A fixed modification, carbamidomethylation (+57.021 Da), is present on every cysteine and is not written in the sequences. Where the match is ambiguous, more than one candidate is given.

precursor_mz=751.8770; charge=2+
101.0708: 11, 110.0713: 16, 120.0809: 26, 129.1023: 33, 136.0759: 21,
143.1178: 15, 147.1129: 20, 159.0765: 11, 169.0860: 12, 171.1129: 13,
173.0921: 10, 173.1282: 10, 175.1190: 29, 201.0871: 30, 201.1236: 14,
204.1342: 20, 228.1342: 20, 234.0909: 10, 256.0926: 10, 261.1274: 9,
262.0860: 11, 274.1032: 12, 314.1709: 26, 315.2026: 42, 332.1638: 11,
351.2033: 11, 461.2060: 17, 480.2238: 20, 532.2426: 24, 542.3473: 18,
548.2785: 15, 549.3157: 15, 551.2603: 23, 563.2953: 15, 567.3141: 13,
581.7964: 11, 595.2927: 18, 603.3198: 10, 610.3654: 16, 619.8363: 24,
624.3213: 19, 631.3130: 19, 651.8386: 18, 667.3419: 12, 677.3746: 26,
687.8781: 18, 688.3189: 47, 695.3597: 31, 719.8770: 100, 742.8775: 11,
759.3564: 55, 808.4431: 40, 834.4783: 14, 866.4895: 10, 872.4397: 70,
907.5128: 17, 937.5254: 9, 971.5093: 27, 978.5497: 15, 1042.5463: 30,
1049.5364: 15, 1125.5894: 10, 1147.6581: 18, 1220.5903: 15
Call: AELM[+15.9949]AVLAHAGM[+15.9949]TR (0.99)
PTMs: oxidation on M4 and oxidation on M12 | Molecular formula: C62H107N19O20S2 | Monoisotopic mass: 1501.7381 Da | Precursor error: +0.9 ppm | Bond coverage: 10 of 13 | Measured neutral mass: 1501.739 Da | Order not shown by the fragments: A1-E2, G11-T13
Peak annotations: Imm-H (110.0713), a2 (173.0921), y1 (175.1190), b2 (201.0871), b3 (314.1709), int LM[+15.9949]A (332.1638), b4 (461.2060), y4 (480.2238), b5 (532.2426), y5 (551.2603), y11-CH4SO²⁺ (563.2953), b6-CH4SO (567.3141), y11²⁺ (595.2927), a6 (603.3198), y12-CH4SO²⁺ (619.8363), y6-CH4SO (624.3213), b6 (631.3130), y12²⁺ (651.8386), y6 (688.3189), y7-CH4SO (695.3597), precursor-CH4SO²⁺ (719.8770), precursor-H2O²⁺ (742.8775), y7 (759.3564), y8-CH4SO (808.4431), y8 (872.4397), y9-CH4SO (907.5128), y9 (971.5093), y10-CH4SO (978.5497), y10 (1042.5463), y11-CH4SO (1125.5894)

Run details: Enzyme: trypsin. The instrument was Orbitrap Exploris 480, and the fragmentation method was HCD.